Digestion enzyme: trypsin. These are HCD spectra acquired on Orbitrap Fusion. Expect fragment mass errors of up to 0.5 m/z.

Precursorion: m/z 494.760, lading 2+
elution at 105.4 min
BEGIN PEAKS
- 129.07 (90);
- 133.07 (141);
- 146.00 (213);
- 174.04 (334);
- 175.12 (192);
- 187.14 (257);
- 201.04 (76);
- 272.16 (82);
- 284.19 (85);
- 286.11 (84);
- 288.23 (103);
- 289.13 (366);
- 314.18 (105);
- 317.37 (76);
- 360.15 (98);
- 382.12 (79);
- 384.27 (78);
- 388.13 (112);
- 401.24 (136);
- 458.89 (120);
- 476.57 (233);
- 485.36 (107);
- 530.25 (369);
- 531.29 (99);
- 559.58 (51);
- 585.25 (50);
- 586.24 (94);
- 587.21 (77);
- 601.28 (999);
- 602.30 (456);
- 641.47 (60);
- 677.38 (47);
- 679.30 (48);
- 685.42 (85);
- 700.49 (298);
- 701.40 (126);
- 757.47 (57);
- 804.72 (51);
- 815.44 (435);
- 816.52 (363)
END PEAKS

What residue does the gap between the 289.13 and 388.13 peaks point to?
Difference 99.00, in line with valine (V) (residue mass 99.07).

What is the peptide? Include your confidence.
[Acetyl]-MDVAELLR (0.99)

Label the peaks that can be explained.
a1 at 146.00 | b1 at 174.04 | y2 at 288.23 | b2 at 289.13 | a3 at 360.15 | y3-NH3 at 384.27 | b3 at 388.13 | y3 at 401.24 | y4 at 530.25 | y4 iso1 at 531.29 | y5 at 601.28 | y5 iso1 at 602.30 | y6 at 700.49 | y7 at 815.44

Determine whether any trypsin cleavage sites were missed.
No, none.